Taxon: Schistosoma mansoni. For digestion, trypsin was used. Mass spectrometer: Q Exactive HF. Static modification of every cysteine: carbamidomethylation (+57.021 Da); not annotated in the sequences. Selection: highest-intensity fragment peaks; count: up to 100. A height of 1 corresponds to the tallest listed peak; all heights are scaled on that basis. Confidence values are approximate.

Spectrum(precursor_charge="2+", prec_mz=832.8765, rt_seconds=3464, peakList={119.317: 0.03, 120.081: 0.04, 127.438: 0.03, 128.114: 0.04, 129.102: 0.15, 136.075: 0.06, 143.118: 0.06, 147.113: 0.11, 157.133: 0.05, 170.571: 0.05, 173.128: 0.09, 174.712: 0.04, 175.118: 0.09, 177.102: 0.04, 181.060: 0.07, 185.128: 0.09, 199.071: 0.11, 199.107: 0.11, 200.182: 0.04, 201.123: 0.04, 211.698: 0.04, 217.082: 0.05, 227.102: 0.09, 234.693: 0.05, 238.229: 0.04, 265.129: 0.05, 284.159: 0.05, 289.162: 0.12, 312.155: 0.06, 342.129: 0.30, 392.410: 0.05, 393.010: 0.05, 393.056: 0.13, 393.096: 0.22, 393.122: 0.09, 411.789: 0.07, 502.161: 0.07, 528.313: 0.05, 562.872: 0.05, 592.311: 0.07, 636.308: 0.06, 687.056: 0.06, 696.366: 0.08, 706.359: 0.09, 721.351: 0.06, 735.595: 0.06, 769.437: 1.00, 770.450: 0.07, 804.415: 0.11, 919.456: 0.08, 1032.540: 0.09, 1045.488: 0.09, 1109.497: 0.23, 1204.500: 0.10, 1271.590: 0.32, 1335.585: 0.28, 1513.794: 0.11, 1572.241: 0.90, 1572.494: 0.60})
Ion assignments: 147.113 is y1 +K | 592.311 is y5 | 721.351 is y6 +E | 1109.497 is y9 +DCL | 1335.585 is y11 +PE | 217.082 is b2 +[+42.0106]-SS | 129.102 is y1-H2O | 528.313 is y5-CH4SO | 1271.590 is y11-CH4SO | 199.071 is b2-H2O | 312.155 is b3-H2O
Peptide call: [+42.0106]-SSLPEDCLENM[+15.9949]AIK
Confidence in the match: 90%
Other contenders: none found
Chemical formula: C68H113N17O27S2
Calculated monoisotopic mass: 1663.7433 Da
Intensity explained: 20%
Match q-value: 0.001
Measured neutral mass: 1663.738 Da
Order not shown by the fragments: S1-S2, P4-E5, D6-L8, N10-I13